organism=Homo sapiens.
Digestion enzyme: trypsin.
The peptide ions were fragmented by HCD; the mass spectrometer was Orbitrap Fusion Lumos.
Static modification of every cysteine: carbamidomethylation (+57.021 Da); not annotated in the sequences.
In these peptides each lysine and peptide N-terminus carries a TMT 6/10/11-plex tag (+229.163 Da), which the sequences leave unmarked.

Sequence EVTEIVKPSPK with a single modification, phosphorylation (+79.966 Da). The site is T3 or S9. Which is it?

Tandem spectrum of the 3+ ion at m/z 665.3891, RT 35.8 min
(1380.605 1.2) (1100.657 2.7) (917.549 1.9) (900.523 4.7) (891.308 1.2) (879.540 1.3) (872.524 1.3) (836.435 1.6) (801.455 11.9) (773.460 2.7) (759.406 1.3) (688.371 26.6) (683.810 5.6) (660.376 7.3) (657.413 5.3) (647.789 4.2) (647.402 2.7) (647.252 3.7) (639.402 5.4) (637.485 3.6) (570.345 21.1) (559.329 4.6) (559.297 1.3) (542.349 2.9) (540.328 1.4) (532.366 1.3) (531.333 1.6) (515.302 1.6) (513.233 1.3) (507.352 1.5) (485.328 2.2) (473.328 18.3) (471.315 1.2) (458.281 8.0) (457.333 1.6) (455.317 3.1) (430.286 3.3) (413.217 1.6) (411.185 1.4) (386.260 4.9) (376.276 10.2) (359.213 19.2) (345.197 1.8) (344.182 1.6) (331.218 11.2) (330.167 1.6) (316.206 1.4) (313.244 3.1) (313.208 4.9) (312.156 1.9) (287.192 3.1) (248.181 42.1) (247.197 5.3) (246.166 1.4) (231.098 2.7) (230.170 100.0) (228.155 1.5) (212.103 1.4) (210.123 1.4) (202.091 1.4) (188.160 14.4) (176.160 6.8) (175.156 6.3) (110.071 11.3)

Ion evidence (b4 at 688.371, b5 at 801.455 and b6 at 900.523) fits S9, not T3. EVTEIVKPS(+79.97)PK, modified at S9.

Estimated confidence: 99%
Annotation: 230.170 whole tag; 312.156 y3-NH3^2; 330.167 internal VTE; 331.218 a1; 344.182 internal TEI; 359.213 b1; 376.276 y1; 430.286 a2; 455.317 y2-H2O; 458.281 b2; 473.328 y2; 531.333 a3; 542.349 y3-H3PO4; 559.329 b3; 639.402 y4-H3PO4; 660.376 a4; 688.371 b4; 773.460 a5; 801.455 b5; 872.524 a6; 900.523 b6